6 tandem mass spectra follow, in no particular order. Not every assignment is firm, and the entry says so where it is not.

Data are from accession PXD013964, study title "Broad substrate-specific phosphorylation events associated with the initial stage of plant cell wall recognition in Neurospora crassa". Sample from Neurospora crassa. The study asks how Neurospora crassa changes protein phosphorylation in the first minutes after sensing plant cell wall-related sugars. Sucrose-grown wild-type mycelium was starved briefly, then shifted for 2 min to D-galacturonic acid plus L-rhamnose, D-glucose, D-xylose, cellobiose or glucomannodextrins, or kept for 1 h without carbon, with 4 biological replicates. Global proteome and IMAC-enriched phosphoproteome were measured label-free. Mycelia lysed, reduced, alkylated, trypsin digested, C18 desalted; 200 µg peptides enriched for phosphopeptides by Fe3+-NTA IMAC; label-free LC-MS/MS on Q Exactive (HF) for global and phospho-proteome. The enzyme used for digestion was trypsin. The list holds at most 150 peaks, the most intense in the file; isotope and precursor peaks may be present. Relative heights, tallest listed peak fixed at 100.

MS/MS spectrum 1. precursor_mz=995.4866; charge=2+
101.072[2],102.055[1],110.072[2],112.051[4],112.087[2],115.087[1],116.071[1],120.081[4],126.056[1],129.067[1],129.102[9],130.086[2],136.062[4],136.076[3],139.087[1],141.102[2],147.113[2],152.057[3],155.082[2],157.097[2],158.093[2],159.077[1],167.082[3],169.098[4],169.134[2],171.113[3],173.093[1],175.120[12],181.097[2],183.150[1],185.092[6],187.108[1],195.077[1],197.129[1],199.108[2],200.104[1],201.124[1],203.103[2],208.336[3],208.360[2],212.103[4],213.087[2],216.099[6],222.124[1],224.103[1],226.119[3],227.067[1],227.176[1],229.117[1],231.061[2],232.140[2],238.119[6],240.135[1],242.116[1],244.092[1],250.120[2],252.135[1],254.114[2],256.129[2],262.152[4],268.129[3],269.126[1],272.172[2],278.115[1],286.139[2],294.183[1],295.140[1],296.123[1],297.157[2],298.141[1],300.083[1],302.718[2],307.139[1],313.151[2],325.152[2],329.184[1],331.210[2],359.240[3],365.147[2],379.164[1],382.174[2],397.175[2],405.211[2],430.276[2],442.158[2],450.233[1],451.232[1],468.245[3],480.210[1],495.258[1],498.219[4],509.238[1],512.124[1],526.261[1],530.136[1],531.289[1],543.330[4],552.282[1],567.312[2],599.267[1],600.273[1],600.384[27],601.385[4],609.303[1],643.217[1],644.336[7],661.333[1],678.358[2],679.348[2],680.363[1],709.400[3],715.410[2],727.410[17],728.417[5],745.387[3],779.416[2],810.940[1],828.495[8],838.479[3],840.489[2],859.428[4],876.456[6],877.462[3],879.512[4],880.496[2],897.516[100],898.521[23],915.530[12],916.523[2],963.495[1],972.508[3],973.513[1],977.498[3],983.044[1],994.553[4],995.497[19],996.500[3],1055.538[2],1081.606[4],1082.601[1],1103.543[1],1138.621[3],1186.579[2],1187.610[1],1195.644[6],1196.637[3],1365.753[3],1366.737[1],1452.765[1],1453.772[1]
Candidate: TTS(+79.97)PASGLGGPGSIPSPAISR
Match confidence: less likely, 35%
Alternative assignments: TTSPAS(+79.97)GLGGPGSIPSPAISR (less likely, 30%); TT(+79.97)SPASGLGGPGSIPSPAISR (less likely, 15%); T(+79.97)TSPASGLGGPGSIPSPAISR (less likely, 15%)
The site of the modification is ambiguous.
Observed mass: 1988.959 Da
Fragment matches (best match): 112.087 R-NH3 immonium | 158.093 y1-NH3 | 175.120 y1 | 185.092 b2-H2O | 203.103 b2 | 262.152 y2 | 543.330 y5 | 709.400 y7-H2O | 727.410 y7 | 728.417 y7 iso1 | 810.940 y18^2 | 840.489 y8 | 1081.606 y11 | 1082.601 y11 iso1 | 1138.621 y12 | 1195.644 y13 | 1196.637 y13 iso1 | 1365.753 y15 | 1452.765 y16 | 1453.772 y16 iso1

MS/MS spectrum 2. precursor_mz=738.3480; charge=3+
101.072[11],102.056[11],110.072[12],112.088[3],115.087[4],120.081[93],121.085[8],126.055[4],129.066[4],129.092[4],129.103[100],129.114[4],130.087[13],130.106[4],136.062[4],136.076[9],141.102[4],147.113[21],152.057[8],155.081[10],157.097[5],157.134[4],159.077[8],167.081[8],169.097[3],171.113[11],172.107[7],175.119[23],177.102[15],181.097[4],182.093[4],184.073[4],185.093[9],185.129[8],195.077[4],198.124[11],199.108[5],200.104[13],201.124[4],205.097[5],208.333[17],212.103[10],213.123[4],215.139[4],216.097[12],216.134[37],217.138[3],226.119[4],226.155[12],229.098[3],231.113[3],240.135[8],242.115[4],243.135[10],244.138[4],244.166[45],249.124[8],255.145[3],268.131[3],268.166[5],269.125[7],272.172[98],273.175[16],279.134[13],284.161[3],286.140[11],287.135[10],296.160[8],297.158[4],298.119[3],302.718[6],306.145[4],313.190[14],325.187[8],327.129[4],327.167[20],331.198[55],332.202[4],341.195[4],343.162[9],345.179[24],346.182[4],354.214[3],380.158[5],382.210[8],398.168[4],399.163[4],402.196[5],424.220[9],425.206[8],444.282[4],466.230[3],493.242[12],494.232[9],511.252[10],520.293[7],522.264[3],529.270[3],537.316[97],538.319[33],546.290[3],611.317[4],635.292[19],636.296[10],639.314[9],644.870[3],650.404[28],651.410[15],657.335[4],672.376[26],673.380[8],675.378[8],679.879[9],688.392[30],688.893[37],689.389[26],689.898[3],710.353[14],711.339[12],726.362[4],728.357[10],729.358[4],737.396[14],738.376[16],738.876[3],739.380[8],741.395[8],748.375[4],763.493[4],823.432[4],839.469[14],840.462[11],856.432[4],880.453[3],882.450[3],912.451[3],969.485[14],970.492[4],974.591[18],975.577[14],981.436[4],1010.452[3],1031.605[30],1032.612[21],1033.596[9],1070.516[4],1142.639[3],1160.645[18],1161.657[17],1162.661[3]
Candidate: QALESQALGFTGGNS(+79.97)PMLSPK
Match confidence: highly likely, 90%
Alternative assignments: QALESQALGFT(+79.97)GGNSPMLSPK (less likely, 10%)
The site of the modification is ambiguous.
Calculated monoisotopic mass: 2212.0235 Da | Precursor mass error: -0.6 ppm | Observed mass: 2212.022 Da
Fragment matches (best match): 101.072 a1 | 102.056 E immonium | 120.081 F immonium | 121.085 F immonium iso1 | 129.103 y1-H2O | 130.087 y1-NH3 | 130.106 y1-H2O iso1 | 147.113 y1 | 157.097 y3-H2O^2 | 172.107 a2 | 182.093 b2-H2O | 200.104 b2 | 216.097 internal TGG | 226.155 y2-H2O | 244.166 y2 | 269.125 internal SQA-H2O | 287.135 internal SQA | 296.160 b3-NH3 | 306.145 internal GFT | 313.190 b3 | 331.198 y3 | 332.202 y3 iso1 | 424.220 b4-H2O | 425.206 b4-NH3 | 444.282 y4 | 511.252 b5-H2O | 639.314 b6-H2O | 672.376 y6 | 673.380 y6 iso1 | 710.353 b7-H2O | 711.339 b7-NH3 | 728.357 b7 | 729.358 b7 iso1 | 741.395 y7-H3PO4 | 823.432 b8-H2O | 880.453 b9-H2O | 969.485 y10-H3PO4 | 970.492 y10-H3PO4 iso1

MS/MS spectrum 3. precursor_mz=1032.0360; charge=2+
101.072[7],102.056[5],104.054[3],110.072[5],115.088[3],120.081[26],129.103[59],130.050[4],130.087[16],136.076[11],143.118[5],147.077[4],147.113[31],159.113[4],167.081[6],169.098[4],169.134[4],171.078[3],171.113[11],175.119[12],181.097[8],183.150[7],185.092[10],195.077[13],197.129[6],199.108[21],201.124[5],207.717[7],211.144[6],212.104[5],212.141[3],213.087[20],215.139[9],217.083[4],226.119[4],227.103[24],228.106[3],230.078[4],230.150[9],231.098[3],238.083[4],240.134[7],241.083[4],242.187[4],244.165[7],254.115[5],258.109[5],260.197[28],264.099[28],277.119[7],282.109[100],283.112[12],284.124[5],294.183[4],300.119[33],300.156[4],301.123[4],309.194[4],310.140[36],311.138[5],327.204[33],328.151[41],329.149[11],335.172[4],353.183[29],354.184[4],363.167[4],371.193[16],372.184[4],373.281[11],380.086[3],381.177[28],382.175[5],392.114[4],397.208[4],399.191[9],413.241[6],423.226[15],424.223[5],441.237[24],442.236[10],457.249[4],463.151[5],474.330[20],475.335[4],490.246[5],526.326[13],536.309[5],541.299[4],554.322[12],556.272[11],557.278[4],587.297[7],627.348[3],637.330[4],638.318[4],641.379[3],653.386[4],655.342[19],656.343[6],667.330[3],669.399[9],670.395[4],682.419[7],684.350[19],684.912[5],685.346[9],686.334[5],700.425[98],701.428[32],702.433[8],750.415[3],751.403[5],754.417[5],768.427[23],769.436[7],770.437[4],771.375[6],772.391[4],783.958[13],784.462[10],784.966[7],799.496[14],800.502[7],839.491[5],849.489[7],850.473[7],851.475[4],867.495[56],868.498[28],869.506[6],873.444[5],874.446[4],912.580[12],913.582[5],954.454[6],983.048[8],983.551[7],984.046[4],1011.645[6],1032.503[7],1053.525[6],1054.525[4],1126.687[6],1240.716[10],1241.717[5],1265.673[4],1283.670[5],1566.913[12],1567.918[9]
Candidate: (+42.01)-S(+79.97)TSVPTKNDVLVPETLLK
Match confidence: about even, 50%
Alternative assignments: (+42.01)-STS(+79.97)VPTKNDVLVPETLLK (less likely, 30%); (+42.01)-ST(+79.97)SVPTKNDVLVPETLLK (less likely, 20%)
The site of the modification is ambiguous.
Observed mass: 2062.057 Da
Fragment matches (best match): 102.056 E immonium | 129.103 y1-H2O | 130.087 y1-NH3 | 147.113 y1 | 213.087 b2-H3PO4 | 242.187 y2-H2O | 260.197 y2 | 300.119 b3-H3PO4 | 301.123 b3-H3PO4 iso1 | 309.194 internal PTK-H2O | 310.140 internal PET-H2O | 327.204 internal PTK | 328.151 internal PET | 329.149 internal NDV | 373.281 y3 | 380.086 b3-H2O | 399.191 b4-H3PO4 | 441.237 internal PETL | 442.236 internal PETL iso1 | 474.330 y4 | 475.335 y4 iso1 | 554.322 internal PETLL | 556.272 internal PTKND | 557.278 internal PTKND iso1 | 655.342 internal PTKNDV | 656.343 internal PTKNDV iso1 | 682.419 y6-H2O | 684.912 y12^2 | 700.425 y6 | 701.428 y6 iso1 | 702.433 y6 iso2 | 783.958 y14^2 | 784.462 y14^2 iso1 | 784.966 y14^2 iso2 | 799.496 y7 | 800.502 y7 iso1 | 912.580 y8 | 913.582 y8 iso1 | 954.454 b9-H3PO4 | 983.048 precursor-H3PO4^2 | 983.551 precursor-H3PO4^2 iso1 | 984.046 precursor-H3PO4^2 iso2 | 1011.645 y9 | 1053.525 b10-H3PO4 | 1054.525 b10-H3PO4 iso1 | 1240.716 y11 | 1241.717 y11 iso1 | 1265.673 b12-H3PO4 | 1566.913 y14 | 1567.918 y14 iso1

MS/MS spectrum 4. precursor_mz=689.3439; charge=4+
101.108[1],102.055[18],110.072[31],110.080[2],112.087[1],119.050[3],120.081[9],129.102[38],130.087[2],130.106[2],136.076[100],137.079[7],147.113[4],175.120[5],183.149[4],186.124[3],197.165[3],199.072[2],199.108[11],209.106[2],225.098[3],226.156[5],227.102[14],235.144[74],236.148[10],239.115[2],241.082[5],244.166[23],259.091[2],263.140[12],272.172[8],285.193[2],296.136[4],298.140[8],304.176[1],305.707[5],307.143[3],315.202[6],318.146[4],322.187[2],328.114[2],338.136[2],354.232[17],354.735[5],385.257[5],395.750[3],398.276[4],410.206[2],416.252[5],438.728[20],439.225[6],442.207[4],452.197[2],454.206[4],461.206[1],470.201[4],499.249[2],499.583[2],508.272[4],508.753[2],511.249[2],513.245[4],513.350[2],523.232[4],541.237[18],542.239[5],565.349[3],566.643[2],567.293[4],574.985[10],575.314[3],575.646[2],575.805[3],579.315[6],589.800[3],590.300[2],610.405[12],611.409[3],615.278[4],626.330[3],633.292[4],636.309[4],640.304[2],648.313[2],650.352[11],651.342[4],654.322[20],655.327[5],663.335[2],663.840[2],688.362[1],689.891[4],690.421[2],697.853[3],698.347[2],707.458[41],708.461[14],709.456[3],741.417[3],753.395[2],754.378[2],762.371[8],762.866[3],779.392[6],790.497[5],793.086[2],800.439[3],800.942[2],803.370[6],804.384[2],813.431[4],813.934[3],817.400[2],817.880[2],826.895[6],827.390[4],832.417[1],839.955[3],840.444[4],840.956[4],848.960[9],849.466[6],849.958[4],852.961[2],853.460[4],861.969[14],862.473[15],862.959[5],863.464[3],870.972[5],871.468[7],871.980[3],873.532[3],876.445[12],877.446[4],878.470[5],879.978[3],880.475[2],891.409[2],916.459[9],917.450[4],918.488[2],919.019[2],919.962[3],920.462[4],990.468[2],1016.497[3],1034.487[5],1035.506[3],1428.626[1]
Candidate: YVSGTSHALPPTNTHTTTT(+79.97)PPKLPR
Match confidence: more likely than not, 80%
Observed mass: 2753.346 Da
Fragment matches: 101.108 K immonium | 110.072 H immonium | 112.087 R-NH3 immonium | 136.076 Y immonium | 137.079 Y immonium iso1 | 175.120 y1 | 199.108 internal PT | 209.106 internal HA | 225.098 internal SH | 226.156 internal PK | 235.144 a2 | 236.148 a2 iso1 | 239.115 internal TH | 263.140 b2 | 272.172 y2 | 296.136 internal SHA | 305.707 y5^2 | 322.187 internal HAL | 354.232 y6^2 | 354.735 y6^2 iso1 | 385.257 y3 | 395.750 y7-H3PO4^2 | 410.206 internal PPTN | 454.206 internal TNTH | 511.249 internal PPTNT | 513.350 y4 | 610.405 y5 | 611.409 y5 iso1 | 648.313 internal PPTNTH | 651.342 y17^3 | 654.322 b13-H2O^2 | 663.335 b13^2 | 663.840 b13^2 iso1 | 707.458 y6 | 708.461 y6 iso1 | 790.497 y7-H3PO4 | 803.370 b8 | 870.972 y16-H3PO4^2 | 871.468 y16-H3PO4^2 iso1 | 916.459 b9 | 919.962 y16^2 | 920.462 y16^2 iso1

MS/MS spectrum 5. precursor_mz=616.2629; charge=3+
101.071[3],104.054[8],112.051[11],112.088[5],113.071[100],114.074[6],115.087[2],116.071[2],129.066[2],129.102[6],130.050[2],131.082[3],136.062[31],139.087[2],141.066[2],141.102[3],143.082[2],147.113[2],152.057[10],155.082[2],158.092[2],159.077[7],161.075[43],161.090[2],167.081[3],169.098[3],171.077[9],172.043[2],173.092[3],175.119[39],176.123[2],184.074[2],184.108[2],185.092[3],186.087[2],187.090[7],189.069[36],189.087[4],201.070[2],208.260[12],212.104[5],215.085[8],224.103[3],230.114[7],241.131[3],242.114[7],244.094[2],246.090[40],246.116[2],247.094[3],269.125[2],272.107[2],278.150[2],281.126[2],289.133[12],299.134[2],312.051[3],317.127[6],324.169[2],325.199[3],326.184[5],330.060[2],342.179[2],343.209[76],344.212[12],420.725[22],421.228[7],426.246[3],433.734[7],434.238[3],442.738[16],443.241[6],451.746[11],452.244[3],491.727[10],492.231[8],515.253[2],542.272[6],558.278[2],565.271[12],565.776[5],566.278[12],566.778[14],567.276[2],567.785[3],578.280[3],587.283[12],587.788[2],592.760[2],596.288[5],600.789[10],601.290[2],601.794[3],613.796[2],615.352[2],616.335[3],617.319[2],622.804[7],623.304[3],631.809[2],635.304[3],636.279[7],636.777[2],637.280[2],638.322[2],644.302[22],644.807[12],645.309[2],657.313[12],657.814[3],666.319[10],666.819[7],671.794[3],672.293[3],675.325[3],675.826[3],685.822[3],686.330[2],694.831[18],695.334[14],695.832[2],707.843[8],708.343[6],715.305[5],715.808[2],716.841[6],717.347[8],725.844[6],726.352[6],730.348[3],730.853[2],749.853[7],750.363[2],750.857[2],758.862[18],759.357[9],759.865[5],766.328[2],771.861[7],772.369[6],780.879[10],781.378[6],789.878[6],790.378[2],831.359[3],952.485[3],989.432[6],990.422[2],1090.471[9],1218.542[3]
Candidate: GMGATSASSDGSGRTT(+79.97)PAR
Match confidence: more likely than not, 80%
Alternative assignments: GMGATSASSDGS(+79.97)GRTTPAR (less likely, 10%); GMGATSASSDGSGRT(+79.97)TPAR (less likely, 10%)
The site of the modification is ambiguous.
Observed mass: 1845.767 Da
Fragment matches (best match): 104.054 M immonium | 112.088 R-NH3 immonium | 158.092 y1-NH3 | 161.075 a2 | 175.119 y1 | 176.123 y1 iso1 | 189.069 b2 | 212.104 internal GAT-H2O | 230.114 internal GAT | 246.090 b3 | 247.094 b3 iso1 | 289.133 a4 | 317.127 b4 | 325.199 y3-H2O | 326.184 y3-NH3 | 343.209 y3 | 344.212 y3 iso1 | 426.246 y4-H3PO4 | 442.738 y9-H3PO4^2 | 443.241 y9-H3PO4^2 iso1 | 491.727 y9^2 | 492.231 y9^2 iso1 | 587.283 y12-H3PO4^2 | 587.788 y12-H3PO4^2 iso1 | 592.760 y11^2 | 622.804 y13-H3PO4^2 | 623.304 y13-H3PO4^2 iso1 | 636.279 y12^2 | 636.777 y12^2 iso1 | 637.280 y12^2 iso2 | 666.319 y14-H3PO4^2 | 666.819 y14-H3PO4^2 iso1 | 671.794 y13^2 | 672.293 y13^2 iso1 | 715.305 y14^2 | 715.808 y14^2 iso1 | 716.841 y15-H3PO4^2 | 717.347 y15-H3PO4^2 iso1 | 780.879 y17-H3PO4^2 | 781.378 y17-H3PO4^2 iso1

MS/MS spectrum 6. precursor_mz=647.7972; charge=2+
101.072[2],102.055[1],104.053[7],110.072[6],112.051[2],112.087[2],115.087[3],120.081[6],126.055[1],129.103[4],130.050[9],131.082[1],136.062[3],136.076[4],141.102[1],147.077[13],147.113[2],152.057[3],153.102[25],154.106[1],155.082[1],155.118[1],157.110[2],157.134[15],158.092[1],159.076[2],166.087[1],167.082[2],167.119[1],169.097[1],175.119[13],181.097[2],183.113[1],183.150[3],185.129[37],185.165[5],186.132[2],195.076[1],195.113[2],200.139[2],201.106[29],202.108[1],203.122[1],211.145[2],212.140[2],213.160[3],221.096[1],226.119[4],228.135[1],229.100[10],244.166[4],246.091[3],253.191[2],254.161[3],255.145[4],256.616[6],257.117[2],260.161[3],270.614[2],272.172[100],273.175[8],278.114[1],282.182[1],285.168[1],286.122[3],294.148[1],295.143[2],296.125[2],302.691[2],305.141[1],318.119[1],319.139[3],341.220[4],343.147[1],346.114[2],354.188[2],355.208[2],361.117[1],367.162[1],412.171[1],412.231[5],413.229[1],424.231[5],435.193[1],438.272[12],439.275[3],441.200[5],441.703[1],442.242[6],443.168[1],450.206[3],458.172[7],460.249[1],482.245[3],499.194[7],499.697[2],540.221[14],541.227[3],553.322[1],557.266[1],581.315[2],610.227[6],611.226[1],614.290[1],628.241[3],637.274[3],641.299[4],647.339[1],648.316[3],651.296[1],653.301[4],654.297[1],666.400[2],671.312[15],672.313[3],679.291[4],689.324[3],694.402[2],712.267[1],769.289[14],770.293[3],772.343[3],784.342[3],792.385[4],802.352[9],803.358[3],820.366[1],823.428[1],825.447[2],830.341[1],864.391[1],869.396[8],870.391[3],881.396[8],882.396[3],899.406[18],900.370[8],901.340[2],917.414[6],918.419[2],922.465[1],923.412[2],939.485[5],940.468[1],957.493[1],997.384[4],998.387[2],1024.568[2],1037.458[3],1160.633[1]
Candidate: LAIPMGGDST(+79.97)PR
Match confidence: highly likely, 95%
Calculated monoisotopic mass: 1293.5788 Da | Precursor mass error: +0.8 ppm | Observed mass: 1293.580 Da
Fragment matches: 104.053 M immonium | 112.087 R-NH3 immonium | 157.110 y1-H2O | 157.134 a2 | 158.092 y1-NH3 | 167.119 b2-H2O | 175.119 y1 | 183.150 internal IP-CO | 185.129 b2 | 186.132 b2 iso1 | 201.106 internal PM-CO | 202.108 internal PM-CO iso1 | 211.145 internal IP | 229.100 internal PM | 246.091 internal MGG | 254.161 y2-H2O | 255.145 y2-NH3 | 272.172 y2 | 273.175 y2 iso1 | 282.182 internal AIP | 286.122 internal PMG | 343.147 internal PMGG | 355.208 y3-H3PO4 | 361.117 internal MGGD | 442.242 y4-H3PO4 | 450.206 y9-H3PO4^2 | 458.172 internal PMGGD | 499.194 y9^2 | 499.697 y9^2 iso1 | 540.221 y4 | 541.227 y4 iso1 | 557.266 y5-H3PO4 | 614.290 y6-H3PO4 | 671.312 y7-H3PO4 | 672.313 y7-H3PO4 iso1 | 712.267 y6 | 769.289 y7 | 770.293 y7 iso1 | 802.352 y8-H3PO4 | 803.358 y8-H3PO4 iso1 | 899.406 y9-H3PO4 | 997.384 y9 | 998.387 y9 iso1